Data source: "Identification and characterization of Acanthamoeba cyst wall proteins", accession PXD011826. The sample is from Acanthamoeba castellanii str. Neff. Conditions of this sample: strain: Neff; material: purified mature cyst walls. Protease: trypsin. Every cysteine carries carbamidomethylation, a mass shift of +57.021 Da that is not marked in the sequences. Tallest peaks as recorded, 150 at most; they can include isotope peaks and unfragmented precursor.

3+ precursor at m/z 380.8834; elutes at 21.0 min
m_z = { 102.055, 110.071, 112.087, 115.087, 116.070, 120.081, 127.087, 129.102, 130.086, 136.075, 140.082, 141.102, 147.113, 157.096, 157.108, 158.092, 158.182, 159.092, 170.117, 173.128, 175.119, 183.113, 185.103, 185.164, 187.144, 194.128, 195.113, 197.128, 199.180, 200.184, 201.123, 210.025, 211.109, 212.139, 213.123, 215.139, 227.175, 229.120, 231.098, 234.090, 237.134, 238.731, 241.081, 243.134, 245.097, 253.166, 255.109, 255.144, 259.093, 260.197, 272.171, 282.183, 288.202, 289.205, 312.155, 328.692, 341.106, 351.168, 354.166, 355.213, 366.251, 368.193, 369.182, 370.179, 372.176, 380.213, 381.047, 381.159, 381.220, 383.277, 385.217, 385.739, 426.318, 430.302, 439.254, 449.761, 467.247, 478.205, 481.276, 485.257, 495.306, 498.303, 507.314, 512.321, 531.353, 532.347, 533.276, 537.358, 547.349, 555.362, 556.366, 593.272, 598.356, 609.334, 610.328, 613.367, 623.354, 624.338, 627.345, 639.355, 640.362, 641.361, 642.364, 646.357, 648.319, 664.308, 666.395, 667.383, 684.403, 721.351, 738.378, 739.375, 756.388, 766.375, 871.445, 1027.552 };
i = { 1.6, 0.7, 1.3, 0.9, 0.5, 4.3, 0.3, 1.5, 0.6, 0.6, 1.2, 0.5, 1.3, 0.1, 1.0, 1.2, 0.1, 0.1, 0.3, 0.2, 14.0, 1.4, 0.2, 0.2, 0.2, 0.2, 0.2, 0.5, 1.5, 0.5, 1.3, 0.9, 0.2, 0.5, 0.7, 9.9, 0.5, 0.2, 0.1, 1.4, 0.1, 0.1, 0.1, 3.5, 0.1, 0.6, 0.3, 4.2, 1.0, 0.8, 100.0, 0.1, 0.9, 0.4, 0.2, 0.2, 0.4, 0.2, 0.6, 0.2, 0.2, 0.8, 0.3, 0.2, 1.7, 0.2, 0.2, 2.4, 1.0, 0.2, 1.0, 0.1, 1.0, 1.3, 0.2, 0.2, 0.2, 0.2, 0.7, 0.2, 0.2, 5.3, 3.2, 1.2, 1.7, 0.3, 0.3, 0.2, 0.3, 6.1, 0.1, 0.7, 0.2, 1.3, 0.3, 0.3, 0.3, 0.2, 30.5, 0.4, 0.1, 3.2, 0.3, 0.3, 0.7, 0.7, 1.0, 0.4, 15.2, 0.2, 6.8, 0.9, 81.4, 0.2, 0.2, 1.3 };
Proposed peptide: IEELLRDPR - 99%
Precursor error: -1.3 ppm | Bond coverage: 6 of 8 | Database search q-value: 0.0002 | Observed mass: 1139.628 Da
Interpreted peaks:
175.12 → y1
272.17 → y2
328.69 → y5^2+
449.76 → y7^2+
1027.55 → y8
243.13 → b2
372.18 → b3
485.26 → b4
157.11 → y1-18
158.09 → y1-17
255.14 → y2-17
639.36 → y5-17
354.17 → b3-18
467.25 → b4-18
215.14 → a2
199.18 → int LL-28
227.18 → int LL
231.10 → int EE-28
241.08 → int EE-18
259.09 → int EE
383.28 → int LLR
385.22 → int LRD
498.30 → int LLRD
512.32 → int ELLR
102.06 → immonium E
112.09 → immonium R-17
200.18 → int LL-28 13C
640.36 → y5-17 13C